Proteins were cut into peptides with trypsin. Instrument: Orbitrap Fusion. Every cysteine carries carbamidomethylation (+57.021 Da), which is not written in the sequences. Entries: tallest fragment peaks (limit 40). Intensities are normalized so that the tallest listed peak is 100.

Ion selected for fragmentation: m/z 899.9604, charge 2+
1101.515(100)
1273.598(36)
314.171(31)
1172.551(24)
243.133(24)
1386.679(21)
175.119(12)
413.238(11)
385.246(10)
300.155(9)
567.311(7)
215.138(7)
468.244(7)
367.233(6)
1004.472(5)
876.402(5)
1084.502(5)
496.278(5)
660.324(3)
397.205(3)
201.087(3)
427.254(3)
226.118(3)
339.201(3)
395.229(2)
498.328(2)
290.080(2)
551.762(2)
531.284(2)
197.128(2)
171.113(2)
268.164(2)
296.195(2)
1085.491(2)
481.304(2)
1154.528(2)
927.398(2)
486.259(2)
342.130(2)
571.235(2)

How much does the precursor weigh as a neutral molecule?
1797.906 Da, i.e. (m/z − 1.00728) × 2.

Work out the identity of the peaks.
175.119,y1+
531.284,y4+
660.324,y5+
876.402,y7+
1004.472,y9+
1101.515,y10+
1172.551,y11+
1273.598,y12+
1386.679,y13+
243.133,b2+
314.171,b3+
413.238,b4+
1154.528,y11-H2O+
395.229,b4-H2O+
215.138,a2+
385.246,a4+
171.113,int(AV)
201.087,int(EA)
226.118,int(APG)
300.155,int(EAV)
571.235,int(PGASEE)

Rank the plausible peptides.
LEAVLTAPGASEELQDR
Reliability: 0.99

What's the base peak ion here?
The peak at m/z 1101.515 comes from y10+, that is, the last 10 residues (PGASEELQDR), charge 1+.

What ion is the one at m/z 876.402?
The ion y7+ accounts for m/z 876.402: the last 7 residues (SEELQDR), charge 1+.